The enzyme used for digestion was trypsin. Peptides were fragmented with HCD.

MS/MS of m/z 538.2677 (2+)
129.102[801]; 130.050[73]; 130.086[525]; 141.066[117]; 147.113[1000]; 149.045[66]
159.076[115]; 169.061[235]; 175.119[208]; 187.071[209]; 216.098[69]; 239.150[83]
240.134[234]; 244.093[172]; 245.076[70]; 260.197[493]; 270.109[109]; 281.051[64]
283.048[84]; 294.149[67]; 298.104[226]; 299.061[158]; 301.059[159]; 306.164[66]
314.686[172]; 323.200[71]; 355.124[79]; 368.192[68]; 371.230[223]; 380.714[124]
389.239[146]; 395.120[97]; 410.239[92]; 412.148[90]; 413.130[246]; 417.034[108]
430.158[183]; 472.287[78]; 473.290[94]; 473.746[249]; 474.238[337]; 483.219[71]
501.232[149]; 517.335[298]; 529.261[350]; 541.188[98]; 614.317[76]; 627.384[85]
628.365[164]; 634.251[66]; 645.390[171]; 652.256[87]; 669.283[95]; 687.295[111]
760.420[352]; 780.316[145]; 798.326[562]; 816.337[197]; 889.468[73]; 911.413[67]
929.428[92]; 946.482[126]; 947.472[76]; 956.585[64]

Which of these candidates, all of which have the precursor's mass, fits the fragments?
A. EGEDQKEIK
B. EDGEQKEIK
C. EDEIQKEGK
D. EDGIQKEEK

Answer A: EGEDQKEIK.

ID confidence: 0.99
Peaks accounted for: 147.113: y1; 260.197: y2; 389.239: y3; 517.335: y4; 645.390: y5; 323.200: y5 2+; 760.420: y6; 380.714: y6 2+; 889.468: y7; 946.482: y8; 473.746: y8 2+; 187.071: b2; 687.295: b6; 816.337: b7; 929.428: b8; 129.102: y1-H2O; 130.086: y1-NH3; 371.230: y3-H2O; 627.384: y5-H2O; 628.365: y5-NH3; 314.686: y5-NH3 2+; 169.061: b2-H2O; 298.104: b3-H2O; 413.130: b4-H2O; 541.188: b5-H2O; 669.283: b6-H2O; 798.326: b7-H2O; 911.413: b8-H2O; 159.076: a2; 529.261: precursor-H2O 2+; 216.098: int. DQ-CO; 244.093: int. DQ; 245.076: int. ED; 430.158: int. GEDQ; 501.232: int. EDQK